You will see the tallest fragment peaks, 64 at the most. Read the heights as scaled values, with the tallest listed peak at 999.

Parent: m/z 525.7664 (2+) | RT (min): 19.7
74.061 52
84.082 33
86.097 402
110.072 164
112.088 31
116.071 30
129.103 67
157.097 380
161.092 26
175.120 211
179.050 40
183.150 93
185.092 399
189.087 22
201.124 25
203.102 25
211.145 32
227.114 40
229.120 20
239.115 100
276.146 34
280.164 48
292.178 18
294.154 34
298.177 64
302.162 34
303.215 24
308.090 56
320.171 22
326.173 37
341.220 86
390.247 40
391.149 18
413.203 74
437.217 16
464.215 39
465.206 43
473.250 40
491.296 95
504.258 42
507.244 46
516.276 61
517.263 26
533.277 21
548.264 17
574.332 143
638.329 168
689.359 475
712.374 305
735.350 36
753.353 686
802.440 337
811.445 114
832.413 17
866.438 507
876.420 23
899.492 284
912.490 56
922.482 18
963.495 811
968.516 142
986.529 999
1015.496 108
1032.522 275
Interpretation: SPIDM[Oxidation]TSKR (99%)
Precursor error: +0.7 ppm; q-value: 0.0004; Protein match: Nuclear factor interleukin-3-regulated protein (NFIL3, Q16649); Position in protein: 353-361; Species: Homo sapiens; Order taken from the database: none
Labelled peaks: 175.120 = y1+; 303.215 = y2+; 390.247 = y3+; 491.296 = y4+; 638.329 = y5+; 753.353 = y6+; 866.438 = y7+; 963.495 = y8+; 185.092 = b2+; 298.177 = b3+; 413.203 = b4+; 876.420 = b8+; 574.332 = y5-CH4SO+; 689.359 = y6-CH4SO+; 735.350 = y6-H2O+; 802.440 = y7-CH4SO+; 899.492 = y8-CH4SO+; 473.250 = y8-H2O++; 280.164 = b3-H2O+; 157.097 = a2+; 161.092 = int TS-CO; 183.150 = int PI-CO; 189.087 = int TS; 201.124 = int ID-CO; 211.145 = int PI; 229.120 = int ID; 326.173 = int PID; 464.215 = int M[Oxidation]TSK; 74.061 = T immonium; 84.082 = K-NH3 immonium; 86.097 = L/I immonium; 112.088 = R-NH3 immonium

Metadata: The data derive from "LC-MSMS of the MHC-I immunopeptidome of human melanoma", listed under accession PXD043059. Sample source (organism): Homo sapiens. Conditions of this sample: extract: MHC class I immunoprecipitated peptides. Sample preparation did not include digestion with a protease. What were the spectra measured on? orbitrap.